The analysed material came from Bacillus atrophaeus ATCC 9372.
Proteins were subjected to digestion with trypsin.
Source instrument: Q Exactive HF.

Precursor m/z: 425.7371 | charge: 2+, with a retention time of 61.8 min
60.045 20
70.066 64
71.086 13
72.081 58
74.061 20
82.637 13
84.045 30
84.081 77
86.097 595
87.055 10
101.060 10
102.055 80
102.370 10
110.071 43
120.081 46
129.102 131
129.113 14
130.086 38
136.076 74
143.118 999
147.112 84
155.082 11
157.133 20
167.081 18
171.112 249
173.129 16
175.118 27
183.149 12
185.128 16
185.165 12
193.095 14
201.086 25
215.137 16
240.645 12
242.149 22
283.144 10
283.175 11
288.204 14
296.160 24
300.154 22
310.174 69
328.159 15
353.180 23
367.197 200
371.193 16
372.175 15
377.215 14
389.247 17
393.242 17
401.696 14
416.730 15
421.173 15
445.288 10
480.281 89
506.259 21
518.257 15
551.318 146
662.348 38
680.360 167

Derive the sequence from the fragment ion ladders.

The precursor sits at m/z 425.7371 with charge 2+, so the neutral mass is 849.460 Da.

y series, read from the C-terminus, beginning at water plus a proton (19.018):
y1 147.112: +128.094 = K
y2 310.174: +163.062 = Y
y3 367.197: +57.023 = G
y4 480.281: +113.084 = L/I
y5 551.318: +71.037 = A
y6 680.360: +129.042 = E
MH+ minus the last y ion: 170.11 = a mass that would fit A + V, or G + L/I

Start at 1.007 (a proton) and follow the b series from the N-terminus:
b2 171.112: +170.105 = a mass that would fit A + V, or G + L/I
b3 300.154: +129.042 = E
b4 371.193: +71.039 = A

Partial sequence: <gap 170.105>EALGYK. L = Leu or Ile.

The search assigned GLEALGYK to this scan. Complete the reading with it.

Gap 170.105 -> GL (170.106)
The peptide's calculated mass is 849.460 Da.

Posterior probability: 98%
Marked peaks: 147.112 -> y1; 310.174 -> y2; 367.197 -> y3; 480.281 -> y4; 240.645 -> y4(2+); 551.318 -> y5; 680.360 -> y6; 171.112 -> b2; 300.154 -> b3; 371.193 -> b4; 129.102 -> y1-H2O; 130.086 -> y1-NH3; 662.348 -> y6-H2O; 353.180 -> b4-H2O; 143.118 -> a2; 416.730 -> parent-H2O(2+); 157.133 -> int(AL-CO); 185.128 -> int(AL); 201.086 -> int(EA); 242.149 -> int(ALG); 84.045 -> immonium E-H2O; 84.081 -> immonium K-NH3; 86.097 -> immonium L/I; 102.055 -> immonium E; 136.076 -> immonium Y